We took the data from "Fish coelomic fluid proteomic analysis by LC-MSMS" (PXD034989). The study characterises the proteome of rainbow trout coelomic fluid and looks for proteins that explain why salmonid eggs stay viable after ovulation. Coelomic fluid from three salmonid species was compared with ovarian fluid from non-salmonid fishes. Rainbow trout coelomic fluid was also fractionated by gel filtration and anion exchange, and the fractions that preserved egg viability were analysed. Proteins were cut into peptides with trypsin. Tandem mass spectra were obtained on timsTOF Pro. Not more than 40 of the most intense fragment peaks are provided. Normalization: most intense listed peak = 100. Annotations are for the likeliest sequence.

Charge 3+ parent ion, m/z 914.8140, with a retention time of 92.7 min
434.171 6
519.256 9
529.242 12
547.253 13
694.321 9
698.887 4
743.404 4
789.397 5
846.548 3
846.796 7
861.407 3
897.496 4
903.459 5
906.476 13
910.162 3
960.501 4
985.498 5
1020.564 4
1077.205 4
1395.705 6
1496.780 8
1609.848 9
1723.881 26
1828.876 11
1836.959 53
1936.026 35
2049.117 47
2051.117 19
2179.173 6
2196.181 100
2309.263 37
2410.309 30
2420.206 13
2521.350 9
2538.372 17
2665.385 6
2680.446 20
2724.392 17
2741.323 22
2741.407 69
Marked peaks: y15 1609.848, y16 1723.881, y17 1836.959, y18 1936.026, y19 2049.117, y20 2196.181, y21 2309.263, y22 2410.309, y23 2538.372, y23(3+) 846.796, b4 434.171, b5 547.253, b6 694.321, b8 906.476, y20-NH3 2179.173, y23-NH3 2521.350, b5-H2O 529.242, b7-CH4SO 743.404, b7-H2O 789.397, a5 519.256
Candidate: GM[Oxidation]QTLFLVLNNVC[Carbamidomethyl]DHPLGLISGTVK (fairly confident, 90%)
Mods: oxidation on M2 and carbamidomethylation on C13; Elemental formula: C121H200N32O36S2; Error: -1.6 ppm; Explained intensity: 66%; Bond coverage: 9 of 24; Stretches of unproven order: G1-M2, N11-K25